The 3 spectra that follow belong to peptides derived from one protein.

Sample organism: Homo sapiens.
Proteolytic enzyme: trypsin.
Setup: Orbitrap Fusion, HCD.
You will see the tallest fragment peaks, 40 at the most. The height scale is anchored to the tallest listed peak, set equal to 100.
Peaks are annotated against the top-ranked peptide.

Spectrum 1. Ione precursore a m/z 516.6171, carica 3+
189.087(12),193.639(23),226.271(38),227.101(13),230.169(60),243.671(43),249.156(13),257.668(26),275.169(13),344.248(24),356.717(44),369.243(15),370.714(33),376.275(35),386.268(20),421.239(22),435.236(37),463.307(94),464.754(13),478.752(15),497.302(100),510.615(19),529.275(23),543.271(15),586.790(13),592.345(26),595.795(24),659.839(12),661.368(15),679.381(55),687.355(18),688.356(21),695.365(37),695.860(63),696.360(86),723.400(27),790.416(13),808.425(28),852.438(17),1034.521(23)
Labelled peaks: 193.639 [b1 2+]; 227.101 [int(PE)]; 230.169 [whole tag]; 249.156 [b2-NH3 2+]; 257.668 [b2 2+]; 370.714 [b4 2+]; 376.275 [y1]; 386.268 [b1]; 435.236 [b5 2+]; 463.307 [y2]; 478.752 [b6 2+]; 497.302 [b2-NH3]; 510.615 [p-H2O 3+]; 543.271 [b7 2+]; 586.790 [b8 2+]; 592.345 [y3]; 661.368 [y4-H2O]; 679.381 [y4]; 723.400 [b4-NH3]; 790.416 [y5-H2O]; 808.425 [y5]; 852.438 [b5-NH3]; 1034.521 [y7]
Likeliest peptide: (+229.16)-RQPEESESK(+229.16), 99%

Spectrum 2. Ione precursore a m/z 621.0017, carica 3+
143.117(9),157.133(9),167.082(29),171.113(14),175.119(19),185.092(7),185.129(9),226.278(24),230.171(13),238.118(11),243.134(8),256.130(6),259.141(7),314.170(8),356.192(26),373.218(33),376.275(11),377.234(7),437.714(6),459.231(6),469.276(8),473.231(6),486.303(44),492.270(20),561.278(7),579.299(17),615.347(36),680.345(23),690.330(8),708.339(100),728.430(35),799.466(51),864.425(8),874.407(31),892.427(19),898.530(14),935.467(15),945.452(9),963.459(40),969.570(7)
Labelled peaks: 143.117 [int(AV-CO)]; 157.133 [int(AL-CO)]; 167.082 [int(PS-H2O)]; 171.113 [int(AV)]; 175.119 [y1]; 185.092 [int(PS)]; 185.129 [int(AL)]; 230.171 [whole tag]; 238.118 [int(PSA-H2O)]; 243.134 [int(LE)]; 256.130 [int(PSA)]; 259.141 [y2-NH3]; 314.170 [int(ALE)]; 356.192 [y3-NH3]; 373.218 [y3]; 377.234 [b1]; 469.276 [y4-NH3]; 486.303 [y4]; 492.270 [b2]; 579.299 [b3]; 615.347 [y5]; 680.345 [a4]; 690.330 [b4-H2O]; 708.339 [b4]; 728.430 [y6]; 799.466 [y7]; 864.425 [a6]; 874.407 [b6-H2O]; 892.427 [b6]; 898.530 [y8]; 935.467 [a7]; 945.452 [b7-H2O]; 963.459 [b7]; 969.570 [y9]
Likeliest peptide: (+229.16)-FDSEPSAVALELPTR, 99%

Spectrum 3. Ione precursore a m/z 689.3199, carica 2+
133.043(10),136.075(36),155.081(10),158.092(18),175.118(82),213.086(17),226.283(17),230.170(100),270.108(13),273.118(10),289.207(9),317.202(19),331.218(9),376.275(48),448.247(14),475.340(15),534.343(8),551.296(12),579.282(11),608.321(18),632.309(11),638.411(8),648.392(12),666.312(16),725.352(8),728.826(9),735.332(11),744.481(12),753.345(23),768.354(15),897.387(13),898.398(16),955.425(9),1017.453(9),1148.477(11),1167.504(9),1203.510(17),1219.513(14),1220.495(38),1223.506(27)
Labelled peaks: 136.075 [imm. Y]; 158.092 [y1-NH3]; 175.118 [y1]; 230.170 [whole tag]; 273.118 [y2-NH3]; 289.207 [a1]; 317.202 [b1]; 579.282 [b3]; 666.312 [b4]; 725.352 [a5]; 735.332 [b5-H2O]; 753.345 [b5]; 898.398 [b6-H2O]; 1017.453 [b7]; 1203.510 [b9]
Likeliest peptide: (+229.16)-SMMSSYTADR, 99%

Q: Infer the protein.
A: Protein SON (SON, P18583).